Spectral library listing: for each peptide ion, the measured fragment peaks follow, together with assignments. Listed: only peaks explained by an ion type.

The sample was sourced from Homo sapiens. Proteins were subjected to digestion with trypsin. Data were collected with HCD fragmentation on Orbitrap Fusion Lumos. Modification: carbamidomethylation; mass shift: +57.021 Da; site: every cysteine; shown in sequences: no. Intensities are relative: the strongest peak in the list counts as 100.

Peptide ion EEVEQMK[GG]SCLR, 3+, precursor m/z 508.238
175.119|15%(y1)  231.099|14%(a2)  241.081|12%(b2-H2O)
288.201|9%(y2)  340.151|11%(b3-H2O)  357.179|17%(int VEQ)
389.207|24%(y5^2)  448.236|12%(y3)  454.723|10%(y6^2)
510.248|21%(y7-NH3^2)  535.267|100%(y4)  777.400|27%(y5)
908.436|12%(y6)
Estimated confidence: high, 99%

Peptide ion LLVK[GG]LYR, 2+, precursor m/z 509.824
136.075|9%(imm Y)  175.118|16%(y1)  199.180|59%(a2)
227.175|33%(b2)  338.183|17%(y2)  347.204|5%(y4^2)
396.740|17%(y5^2)  451.266|17%(y3)  453.285|10%(y6^2)
693.403|51%(y4)  792.472|100%(y5)  905.555|23%(y6)
Estimated confidence: high, 98%